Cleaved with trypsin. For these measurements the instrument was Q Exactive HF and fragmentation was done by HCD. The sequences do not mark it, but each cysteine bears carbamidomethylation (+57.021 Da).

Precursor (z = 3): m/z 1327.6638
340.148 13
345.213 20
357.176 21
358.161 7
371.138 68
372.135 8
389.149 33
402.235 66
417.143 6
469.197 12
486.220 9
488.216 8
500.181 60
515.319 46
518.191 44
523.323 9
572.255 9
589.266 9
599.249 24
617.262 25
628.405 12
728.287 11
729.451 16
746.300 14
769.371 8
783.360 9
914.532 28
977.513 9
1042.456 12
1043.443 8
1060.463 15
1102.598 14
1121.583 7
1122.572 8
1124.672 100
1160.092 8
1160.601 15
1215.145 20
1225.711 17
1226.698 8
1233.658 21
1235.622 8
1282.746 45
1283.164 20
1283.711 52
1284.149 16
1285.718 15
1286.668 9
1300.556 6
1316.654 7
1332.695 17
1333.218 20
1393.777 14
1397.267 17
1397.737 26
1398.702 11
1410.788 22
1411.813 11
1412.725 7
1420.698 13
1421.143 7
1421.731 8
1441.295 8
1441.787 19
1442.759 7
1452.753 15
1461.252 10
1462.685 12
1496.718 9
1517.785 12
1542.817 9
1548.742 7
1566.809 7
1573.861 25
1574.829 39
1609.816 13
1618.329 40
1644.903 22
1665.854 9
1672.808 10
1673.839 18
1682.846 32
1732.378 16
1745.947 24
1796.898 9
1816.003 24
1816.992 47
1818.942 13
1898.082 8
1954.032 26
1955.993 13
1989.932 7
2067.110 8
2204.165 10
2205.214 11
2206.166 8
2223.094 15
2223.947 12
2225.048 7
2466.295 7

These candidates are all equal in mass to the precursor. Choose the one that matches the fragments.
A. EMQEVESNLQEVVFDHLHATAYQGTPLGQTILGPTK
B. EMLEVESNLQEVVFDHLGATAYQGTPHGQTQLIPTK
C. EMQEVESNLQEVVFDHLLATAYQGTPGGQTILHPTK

Candidate A. Per candidate, the matched b and y ions number 36 for A, 1 for B and 23 for C.

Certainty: confident
Ions assigned: 340.148 int. EVE-H2O; 345.213 y3; 357.176 int. QEV; 358.161 int. EVE; 371.138 b3-H2O; 389.149 b3; 402.235 y4; 486.220 int. QEVE; 488.216 int. MQEV; 500.181 b4-H2O; 515.319 y5; 518.191 b4; 589.266 a5; 599.249 b5-H2O; 617.262 b5; 628.405 y6; 728.287 b6-H2O; 729.451 y7; 746.300 b6; 914.532 y9; 977.513 y19^2; 1042.456 b9-H2O; 1043.443 b9-NH3; 1060.463 b9; 1102.598 y21^2; 1124.672 y11; 1160.092 y22^2; 1160.601 y22^2+i; 1225.711 y12; 1233.658 y23^2; 1282.746 y13; 1283.164 y24^2; 1300.556 b11-NH3; 1332.695 y25^2; 1393.777 y14-NH3; 1410.788 y14; 1452.753 y27-NH3^2; 1461.252 y27^2; 1517.785 y28^2; 1573.861 y15; 1574.829 y29^2; 1609.816 y30-NH3^2; 1618.329 y30^2; 1644.903 y16; 1673.839 y31-H2O^2; 1682.846 y31^2; 1732.378 y32^2; 1745.947 y17; 1796.898 y33^2; 1816.992 y18; 1954.032 y19; 2067.110 y20; 2204.165 y21; 2466.295 y23